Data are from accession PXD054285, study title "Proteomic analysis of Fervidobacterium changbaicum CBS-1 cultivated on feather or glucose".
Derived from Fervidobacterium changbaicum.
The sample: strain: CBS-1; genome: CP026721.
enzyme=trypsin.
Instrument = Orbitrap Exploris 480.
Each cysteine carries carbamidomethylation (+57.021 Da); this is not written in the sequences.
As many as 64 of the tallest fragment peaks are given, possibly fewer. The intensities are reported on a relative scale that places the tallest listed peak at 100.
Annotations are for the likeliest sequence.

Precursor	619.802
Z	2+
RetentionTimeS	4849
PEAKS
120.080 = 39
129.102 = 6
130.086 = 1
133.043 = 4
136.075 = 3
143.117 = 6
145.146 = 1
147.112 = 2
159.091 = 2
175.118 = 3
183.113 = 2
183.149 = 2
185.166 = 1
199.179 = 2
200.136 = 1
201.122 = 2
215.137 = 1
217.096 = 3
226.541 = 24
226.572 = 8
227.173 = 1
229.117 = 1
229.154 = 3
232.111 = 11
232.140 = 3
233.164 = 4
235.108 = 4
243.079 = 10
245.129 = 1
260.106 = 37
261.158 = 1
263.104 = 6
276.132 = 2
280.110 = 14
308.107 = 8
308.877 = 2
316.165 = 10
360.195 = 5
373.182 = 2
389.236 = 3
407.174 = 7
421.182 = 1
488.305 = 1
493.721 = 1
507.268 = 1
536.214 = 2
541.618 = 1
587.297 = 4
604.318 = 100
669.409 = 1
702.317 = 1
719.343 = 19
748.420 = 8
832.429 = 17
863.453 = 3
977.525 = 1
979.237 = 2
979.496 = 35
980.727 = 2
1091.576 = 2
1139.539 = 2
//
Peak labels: 175.118: y1, 232.140: y2, 360.195: y3, 507.268: y4, 604.318: y5, 719.343: y6, 832.429: y7, 979.496: y8, 260.106: b2, 407.174: b3, 587.297: y5-NH3, 702.317: y6-NH3, 232.111: a2, 201.122: int ID-CO, 229.117: int ID, 233.164: int FI-CO, 245.129: int PF, 261.158: int FI, 276.132: int FQ, 280.110: int CF-CO, 308.107: int CF, 536.214: int CFID, 120.080: immonium F, 133.043: immonium C(cam)
Assignment: VCFIDPFQGR
Probability: 0.99
Modified residues: only the fixed ones
Elemental formula: C56H83N15O15S
Matched intensity: 71%
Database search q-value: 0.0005
Protein's organism: Fervidobacterium changbaicum
Precursor neutral mass: 1237.589 Da